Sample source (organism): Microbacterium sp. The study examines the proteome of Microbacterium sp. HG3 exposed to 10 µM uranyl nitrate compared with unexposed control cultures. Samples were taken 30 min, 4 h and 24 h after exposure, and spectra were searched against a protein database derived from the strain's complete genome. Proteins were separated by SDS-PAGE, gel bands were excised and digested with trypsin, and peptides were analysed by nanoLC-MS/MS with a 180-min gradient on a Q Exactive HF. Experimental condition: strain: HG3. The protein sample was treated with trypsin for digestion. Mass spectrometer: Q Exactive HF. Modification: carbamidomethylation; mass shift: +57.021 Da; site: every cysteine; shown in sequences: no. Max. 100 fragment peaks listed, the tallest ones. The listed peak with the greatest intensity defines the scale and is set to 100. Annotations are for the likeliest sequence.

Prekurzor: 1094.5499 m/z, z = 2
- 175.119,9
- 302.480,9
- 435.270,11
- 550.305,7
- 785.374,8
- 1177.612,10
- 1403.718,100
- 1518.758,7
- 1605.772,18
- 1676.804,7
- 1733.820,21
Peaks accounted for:
y1 +R	175.119
y3 +LF	435.270
y4 +D	550.305
y10	1177.612
y12 +PE	1403.718
y13 +D	1518.758
y14 +S	1605.772
y15 +A	1676.804
y16 +G	1733.820
b10	785.374
First choice: GVIGGAGASDPEAAEKVEDLFR - highly likely
Mods: none
Calculated monoisotopic mass: 2187.0808 Da
Precursor error: +2.0 ppm
Bonds covered: 9 of 21
Measured neutral mass: 2187.085 Da
Stretches of unproven order: G1-A6, P11-E12, A13-E18, L20-F21